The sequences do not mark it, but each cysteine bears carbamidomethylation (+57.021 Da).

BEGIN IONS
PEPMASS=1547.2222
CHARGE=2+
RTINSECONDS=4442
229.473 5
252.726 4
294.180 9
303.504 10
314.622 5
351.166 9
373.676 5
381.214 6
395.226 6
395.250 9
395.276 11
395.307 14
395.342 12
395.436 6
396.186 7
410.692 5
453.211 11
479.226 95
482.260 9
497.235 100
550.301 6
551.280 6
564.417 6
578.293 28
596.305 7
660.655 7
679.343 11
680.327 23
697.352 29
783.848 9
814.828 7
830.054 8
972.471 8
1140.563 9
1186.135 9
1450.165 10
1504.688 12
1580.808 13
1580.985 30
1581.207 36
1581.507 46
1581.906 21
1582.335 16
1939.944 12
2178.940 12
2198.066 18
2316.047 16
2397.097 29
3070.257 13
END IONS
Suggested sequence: (pyro)-QIGNTVTPTVTFTMDGDKMTM(ox)LTESTFK, 85%; or (pyro)-QIGNTVTPTVTFTMDGDKM(ox)TMLTESTFK, 5%
Localization is not certain.
Modified residues: cyclisation to pyroglutamate on the N-terminus and oxidation on M21
Chemical formula: C133H213N31O47S3
Error: -3.0 ppm
Backbone bonds with an ion: 9 of 27
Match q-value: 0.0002
Organism: Schistosoma mansoni
Neutral mass: 3092.430 Da
Labelled peaks (top candidate):
294.180	y_2
395.226	y_3
396.186	b_4
479.226	b_5-H2O
482.260	y_4
497.235	b_5
578.293	b_6-H2O
596.305	b_6
679.343	b_7-H2O
680.327	b_7-NH3
697.352	b_7
972.471	y_8
1140.563	y_10-CH4SO
1504.688	y_13
2397.097	y_21

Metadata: Organism of origin: Schistosoma mansoni. The sample: material: esophageal fragment; time: adult, 45 days after mouse infection. For digestion, trypsin was used.